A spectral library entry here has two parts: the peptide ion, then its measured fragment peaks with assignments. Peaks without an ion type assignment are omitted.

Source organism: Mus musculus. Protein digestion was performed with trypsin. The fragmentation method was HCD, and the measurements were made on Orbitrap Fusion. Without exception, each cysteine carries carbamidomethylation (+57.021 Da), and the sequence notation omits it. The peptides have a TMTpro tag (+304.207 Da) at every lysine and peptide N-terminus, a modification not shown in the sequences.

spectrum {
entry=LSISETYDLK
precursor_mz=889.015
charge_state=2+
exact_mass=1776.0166
mz, INTENSITY %, Annotation
136.076, 23, Y immonium
305.217, 32, whole tag
390.306, 24, a1
418.300, 50, b1
451.322, 100, y1
505.333, 34, b2
564.407, 53, y2
834.493, 23, b5
842.503, 25, y4
1159.618, 24, y7
1213.631, 48, b8
1326.721, 23, b9
}
Posterior probability: 99%

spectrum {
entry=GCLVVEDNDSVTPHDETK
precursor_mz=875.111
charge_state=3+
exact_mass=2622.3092
mz, INTENSITY %, Annotation
110.071, 32, H immonium
207.124, 13, internal PH-28
235.119, 40, internal PH
253.094, 15, internal HD
305.215, 27, whole tag
350.146, 11, internal PHD
451.321, 44, y1
467.254, 88, y5^2
506.776, 15, y6-18^2
515.780, 64, y6^2
522.268, 24, b2
552.369, 23, y2
607.352, 13, a3
635.354, 70, b3
681.411, 44, y3
706.426, 17, a4
734.422, 100, b4
796.440, 92, y4
833.490, 74, b5
933.500, 30, y5
962.532, 42, b6
1030.552, 93, y6
1077.564, 28, b7
1113.599, 22, y7-18
1575.772, 13, b12-18
}
Posterior probability: 99%

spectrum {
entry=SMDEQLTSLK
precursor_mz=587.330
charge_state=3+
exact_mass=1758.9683
mz, INTENSITY %, Annotation
101.071, 9, Q immonium
102.055, 8, E immonium
104.053, 7, M immonium
305.217, 19, whole tag
392.249, 11, b1
451.323, 100, y1
523.289, 15, b2
564.407, 36, y2
638.317, 41, b3
651.439, 23, y3
752.486, 17, y4
767.361, 27, b4
867.423, 7, a5
895.419, 46, b5
}
Posterior probability: 99%

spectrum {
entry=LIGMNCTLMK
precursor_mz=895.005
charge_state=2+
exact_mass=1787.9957
mz, INTENSITY %, Annotation
305.216, 32, whole tag
390.305, 32, a1
418.300, 100, b1
451.322, 61, y1
531.385, 36, b2
582.364, 33, y2
588.406, 18, b3
691.448, 9, a4
695.448, 18, y3
719.448, 13, b4
796.493, 16, y4
833.491, 10, b5
956.523, 13, y5
993.518, 8, b6
1066.572, 9, a7
1070.567, 21, y6
1094.569, 27, b7
1207.651, 23, b8
1258.631, 27, y8
1338.692, 14, b9
1371.715, 22, y9
}
Posterior probability: 99%

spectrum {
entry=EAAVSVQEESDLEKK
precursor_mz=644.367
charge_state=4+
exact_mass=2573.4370
mz, INTENSITY %, Annotation
101.071, 9, Q immonium
102.055, 6, E immonium
159.113, 15, internal VS-28
169.097, 8, internal VS-18
187.108, 13, internal VS
228.135, 13, internal VQ
258.109, 15, internal QE
305.216, 15, whole tag
315.168, 7, internal SVQ
434.260, 19, b1
442.317, 35, y2^2
451.322, 47, y1
505.297, 40, b2
506.838, 36, y3^2
548.338, 8, a3
563.381, 33, y4^2
576.334, 100, b3
620.895, 28, y5^2
647.408, 8, a4
664.410, 57, y6^2
675.402, 74, b4
719.929, 8, y7-18^2
728.932, 39, y7^2
744.424, 78, b5-18
762.435, 76, b5
793.453, 41, y8^2
833.511, 6, a6
843.491, 23, b6-18
848.474, 10, y9-18^2
848.970, 30, y9-17^2
857.482, 21, y9^2
861.503, 19, b6
989.560, 8, b7
}
Posterior probability: 99%

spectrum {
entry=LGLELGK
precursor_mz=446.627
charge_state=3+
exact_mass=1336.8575
mz, INTENSITY %, Annotation
102.056, 19, E immonium
143.119, 4, internal GL-28
171.114, 3, internal GL
226.165, 5, y1^2
254.676, 3, y2^2
305.217, 17, whole tag
390.307, 11, a1
418.302, 31, b1
451.324, 27, y1
475.324, 97, b2
490.335, 1, y2-18
508.346, 100, y2
560.414, 25, a3
588.409, 58, b3
621.431, 13, y3
689.458, 13, a4
717.452, 56, b4
732.462, 2, y4-18
750.473, 1, y4
}
Posterior probability: 95%